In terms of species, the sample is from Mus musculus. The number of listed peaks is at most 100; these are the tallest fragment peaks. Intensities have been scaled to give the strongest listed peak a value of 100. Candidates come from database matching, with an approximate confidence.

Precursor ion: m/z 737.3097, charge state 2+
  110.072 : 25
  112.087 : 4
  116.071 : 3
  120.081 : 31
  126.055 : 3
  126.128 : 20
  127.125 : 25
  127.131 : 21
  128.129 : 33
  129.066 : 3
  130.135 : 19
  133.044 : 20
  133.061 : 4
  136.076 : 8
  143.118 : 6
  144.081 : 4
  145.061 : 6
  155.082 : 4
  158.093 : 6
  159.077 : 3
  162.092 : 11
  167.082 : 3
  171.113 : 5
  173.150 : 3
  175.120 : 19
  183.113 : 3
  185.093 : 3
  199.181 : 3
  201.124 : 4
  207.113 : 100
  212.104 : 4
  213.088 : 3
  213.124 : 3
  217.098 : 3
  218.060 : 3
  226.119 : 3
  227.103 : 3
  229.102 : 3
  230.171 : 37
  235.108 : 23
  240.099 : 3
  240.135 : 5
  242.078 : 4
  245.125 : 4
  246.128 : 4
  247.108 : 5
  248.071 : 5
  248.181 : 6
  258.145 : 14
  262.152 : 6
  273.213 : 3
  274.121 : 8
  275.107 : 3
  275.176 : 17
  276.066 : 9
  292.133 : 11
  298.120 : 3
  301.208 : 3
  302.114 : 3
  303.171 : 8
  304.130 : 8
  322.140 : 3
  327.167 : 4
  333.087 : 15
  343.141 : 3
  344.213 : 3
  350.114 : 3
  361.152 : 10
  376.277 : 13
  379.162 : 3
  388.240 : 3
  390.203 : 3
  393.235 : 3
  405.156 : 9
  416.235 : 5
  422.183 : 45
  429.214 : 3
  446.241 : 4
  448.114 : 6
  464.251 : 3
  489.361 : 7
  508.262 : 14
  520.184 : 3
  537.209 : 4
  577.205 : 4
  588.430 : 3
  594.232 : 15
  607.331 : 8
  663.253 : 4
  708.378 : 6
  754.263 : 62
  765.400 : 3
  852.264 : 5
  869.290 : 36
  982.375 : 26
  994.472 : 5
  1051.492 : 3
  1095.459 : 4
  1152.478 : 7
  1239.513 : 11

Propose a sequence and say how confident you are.
* SFSGLLDC(+57.02)GN(+0.98)C(+57.02)SR (confidence 0.99)

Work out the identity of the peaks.
imm(R-NH3) at 112.087; imm(F) at 120.081; imm(C(cam)) at 133.044; int(GL-CO) at 143.118; int(SG) at 145.061; y1-NH3 at 158.093; int(GL) at 171.113; y1 at 175.120; a2 at 207.113; b2-H2O at 217.098; int(C(+57.02)G) at 218.060; b2 at 235.108; int(SGL-H2O) at 240.135; y2-NH3 at 245.125; int(C(+57.02)S) at 248.071; int(SGL) at 258.145; y2 at 262.152; int(FSG-H2O) at 274.121; int(DC(+57.02)) at 276.066; int(FSG) at 292.133; b3-H2O at 304.130; b3 at 322.140; int(DC(+57.02)G) at 333.087; b4-H2O at 361.152; b4 at 379.162; y3-NH3 at 405.156; y3 at 422.183; int(DC(+57.02)GN(+0.98)) at 448.114; y4-NH3 at 520.184; y4 at 537.209; y5-NH3 at 577.205; y5 at 594.232; y6 at 754.263; y7-NH3 at 852.264; y7 at 869.290; y8 at 982.375; y9 at 1095.459; y10 at 1152.478; y11 at 1239.513

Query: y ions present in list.
y1, y2, y3, y4, y5, y6, y7, y8, y9, y10 and y11.

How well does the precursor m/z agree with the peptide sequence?
Taking 737.3085 as the calculated m/z, the error equals +1.6 ppm.